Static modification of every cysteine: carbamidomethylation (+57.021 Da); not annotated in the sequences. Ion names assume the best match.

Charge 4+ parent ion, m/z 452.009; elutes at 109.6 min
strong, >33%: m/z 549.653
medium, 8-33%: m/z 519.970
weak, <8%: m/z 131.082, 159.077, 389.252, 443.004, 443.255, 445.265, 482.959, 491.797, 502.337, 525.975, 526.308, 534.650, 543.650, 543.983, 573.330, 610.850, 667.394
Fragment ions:
y3 389.25
y4 502.34
y8++ 491.80
y10++ 610.85
y11++ 667.39
y11+++ 445.27
y12+++ 482.96
y13+++ 525.98
y14+++ 549.65
y15+++ 573.33
b2 159.08
a2 131.08
y13+++ isotope 526.31
Matches:
#1 SAAT[Formyl]LITHPFHVITLR: 75%
#2 S[Formyl]AATLITHPFHVITLR: 5%
Source protein: Mitochondrial carrier homolog 2 (Mtch2, Q791V5)
Observed mass: 1804.007 Da

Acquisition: The sample derives from Mus musculus. enzyme=trypsin. Mass spectrometer LTQ Orbitrap Elite, fragmentation CID.